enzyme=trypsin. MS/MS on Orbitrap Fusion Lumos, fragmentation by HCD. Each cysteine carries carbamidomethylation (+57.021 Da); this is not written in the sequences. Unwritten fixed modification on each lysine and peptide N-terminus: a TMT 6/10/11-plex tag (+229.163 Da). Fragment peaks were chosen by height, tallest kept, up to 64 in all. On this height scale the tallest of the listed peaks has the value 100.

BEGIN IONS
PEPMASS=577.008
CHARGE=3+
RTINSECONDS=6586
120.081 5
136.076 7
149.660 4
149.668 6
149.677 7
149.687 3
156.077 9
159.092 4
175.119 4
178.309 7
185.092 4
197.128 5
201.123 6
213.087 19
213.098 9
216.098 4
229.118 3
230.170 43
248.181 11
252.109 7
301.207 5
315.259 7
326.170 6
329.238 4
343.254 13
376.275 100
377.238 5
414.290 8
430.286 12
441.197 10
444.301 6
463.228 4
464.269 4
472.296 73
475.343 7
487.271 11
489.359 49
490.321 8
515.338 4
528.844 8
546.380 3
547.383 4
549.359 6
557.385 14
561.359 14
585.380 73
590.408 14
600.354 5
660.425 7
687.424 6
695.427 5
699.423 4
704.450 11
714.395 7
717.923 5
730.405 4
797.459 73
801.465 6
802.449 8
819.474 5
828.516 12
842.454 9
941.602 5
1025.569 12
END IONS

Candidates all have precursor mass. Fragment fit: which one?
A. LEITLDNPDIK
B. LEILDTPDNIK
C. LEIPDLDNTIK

It's C: LEIPDLDNTIK. Matched b and y fragment ions: 5 for A, 5 for B and 10 for C.

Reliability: almost certain
Assignments:
ion	m/z
y1	376.275
b2	472.296
b3	585.380
b5	797.459
y2	489.359
tag ion	230.170
int PD	213.087
y3	590.408
a3	557.385
b1	343.254
b7	1025.569
y4	704.450
int PDLD	441.197
y5-NH3	802.449
a1	315.259
int IPD	326.170
a2	444.301
y5-H2O	801.465
y4-NH3	687.424
int DL-CO	201.123
y5	819.474
int PD-CO	185.092
int NT	216.098
int DL	229.118